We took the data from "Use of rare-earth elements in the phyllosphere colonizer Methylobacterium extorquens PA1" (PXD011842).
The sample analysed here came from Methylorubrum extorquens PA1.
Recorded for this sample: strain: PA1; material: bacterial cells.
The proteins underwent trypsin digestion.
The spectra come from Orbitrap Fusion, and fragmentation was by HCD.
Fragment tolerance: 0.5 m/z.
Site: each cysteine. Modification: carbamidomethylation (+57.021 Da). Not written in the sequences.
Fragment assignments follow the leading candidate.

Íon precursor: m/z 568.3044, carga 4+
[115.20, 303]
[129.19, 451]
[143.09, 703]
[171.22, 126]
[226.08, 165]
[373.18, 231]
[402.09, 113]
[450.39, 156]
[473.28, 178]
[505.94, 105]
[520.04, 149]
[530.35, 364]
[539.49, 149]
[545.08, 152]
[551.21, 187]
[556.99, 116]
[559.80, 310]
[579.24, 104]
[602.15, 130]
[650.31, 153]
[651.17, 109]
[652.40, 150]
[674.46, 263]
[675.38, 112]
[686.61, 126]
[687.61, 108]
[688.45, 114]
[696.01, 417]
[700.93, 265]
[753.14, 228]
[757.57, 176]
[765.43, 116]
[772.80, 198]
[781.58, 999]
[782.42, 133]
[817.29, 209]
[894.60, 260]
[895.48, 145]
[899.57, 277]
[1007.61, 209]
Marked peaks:
473.28 y4
530.35 y5 +G
551.21 y11^2
602.15 y12^2 +T
700.93 y20^3
171.22 b2 +AV
899.57 b18^2
129.19 y1-H2O
143.09 a2
757.57 y7 or b15^2
Interpretation: AVM(ox)VVHNETATGVTSNIGAVRK
Certainty: 90%
Lower-ranked matches: none
Modified residues: oxidation on M3; Elemental formula: C95H164N30O32S; Error: +1.6 ppm; Neutral mass: 2269.188 Da